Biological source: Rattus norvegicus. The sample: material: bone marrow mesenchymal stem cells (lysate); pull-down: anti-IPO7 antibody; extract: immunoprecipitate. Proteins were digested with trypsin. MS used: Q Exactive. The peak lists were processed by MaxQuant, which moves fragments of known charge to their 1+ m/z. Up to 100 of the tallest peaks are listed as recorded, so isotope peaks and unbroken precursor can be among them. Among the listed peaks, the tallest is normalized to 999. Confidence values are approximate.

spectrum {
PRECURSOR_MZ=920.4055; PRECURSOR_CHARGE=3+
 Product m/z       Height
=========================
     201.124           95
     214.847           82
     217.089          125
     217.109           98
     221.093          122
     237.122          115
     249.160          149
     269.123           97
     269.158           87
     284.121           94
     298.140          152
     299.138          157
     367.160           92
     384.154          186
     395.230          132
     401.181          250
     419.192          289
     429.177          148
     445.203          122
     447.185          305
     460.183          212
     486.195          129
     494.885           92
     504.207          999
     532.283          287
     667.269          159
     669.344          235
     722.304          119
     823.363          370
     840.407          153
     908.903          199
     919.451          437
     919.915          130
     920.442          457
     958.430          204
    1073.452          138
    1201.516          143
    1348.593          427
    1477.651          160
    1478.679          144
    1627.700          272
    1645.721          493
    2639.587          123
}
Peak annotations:
- 395.230: y3
- 532.283: y4
- 669.344: y5
- 958.430: y8
- 1073.452: y9
- 1201.516: y10
- 1348.593: y11
- 1477.651: y12
- 1645.721: y14
- 823.363: y14^2
- 908.903: y16^2
- 284.121: b3
- 447.185: b4
- 504.207: b5
- 667.269: b6
- 1627.700: y14-H2O
- 429.177: b4-H2O
- 486.195: b5-H2O
- 419.192: a4
- 221.093: YG internal
- 269.123: GNP internal
- 298.140: PAE internal
- 384.154: YGY internal
- 445.203: PAEF internal
Peptide: (pyro)-QATYGYYLGNPAEFQDSSDHHTFK, 99%
Mods: cyclisation to pyroglutamate on the N-terminus; Error: +0.4 ppm; Bond coverage: 14 of 23; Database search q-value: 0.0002; Precursor neutral mass: 2758.195 Da